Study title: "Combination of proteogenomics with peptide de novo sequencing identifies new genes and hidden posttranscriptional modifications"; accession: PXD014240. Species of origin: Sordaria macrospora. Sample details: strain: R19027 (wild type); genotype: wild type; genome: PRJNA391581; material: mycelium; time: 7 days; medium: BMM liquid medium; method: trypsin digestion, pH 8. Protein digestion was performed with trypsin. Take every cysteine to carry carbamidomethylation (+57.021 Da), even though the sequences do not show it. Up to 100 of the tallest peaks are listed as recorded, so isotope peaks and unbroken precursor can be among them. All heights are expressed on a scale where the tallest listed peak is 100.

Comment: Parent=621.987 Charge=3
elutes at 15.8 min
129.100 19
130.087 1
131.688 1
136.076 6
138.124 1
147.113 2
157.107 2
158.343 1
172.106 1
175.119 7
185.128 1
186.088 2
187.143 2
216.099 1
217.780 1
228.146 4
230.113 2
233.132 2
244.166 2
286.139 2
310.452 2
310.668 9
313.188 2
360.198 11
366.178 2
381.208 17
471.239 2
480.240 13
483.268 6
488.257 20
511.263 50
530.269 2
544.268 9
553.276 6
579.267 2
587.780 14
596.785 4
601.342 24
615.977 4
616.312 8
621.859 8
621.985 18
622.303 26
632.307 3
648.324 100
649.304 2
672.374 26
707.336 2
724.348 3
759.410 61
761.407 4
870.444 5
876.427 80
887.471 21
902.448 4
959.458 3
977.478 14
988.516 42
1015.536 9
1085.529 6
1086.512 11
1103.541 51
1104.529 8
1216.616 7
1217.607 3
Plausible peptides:
  RAPGEHLDTQSALQANR (confidence 0.99)
PTMs: none
Explained intensity: 84%
Cleavages seen: 12 of 16
Neutral mass: 1862.939 Da
Residues whose order the peaks leave open: R1-A2, P3-E5, A15-N16
Peaks accounted for:
157.11 y1-H2O
175.12 y1
185.13 int. AL
186.09 int. AN
216.10 int. QS
228.15 b2
230.11 int. TQ
313.19 int. ALQ
360.20 y3
366.18 int. HLD
381.21 b7++
480.24 b9-H2O++
483.27 a5
488.26 y4
511.26 b5
544.27 b10-H2O++
553.28 b10++
587.78 b11-H2O++
596.79 b11++
601.34 y5
615.98 precursor-H2O+++
616.31 precursor-NH3+++
621.99 precursor+++
632.31 b12++
648.32 b6
672.37 y6
759.41 y7
761.41 b7
870.44 y8-NH3
876.43 b8
887.47 y8
959.46 b9-H2O
977.48 b9
988.52 y9
1085.53 y10-H2O
1086.51 y10-NH3
1103.54 y10
1216.62 y11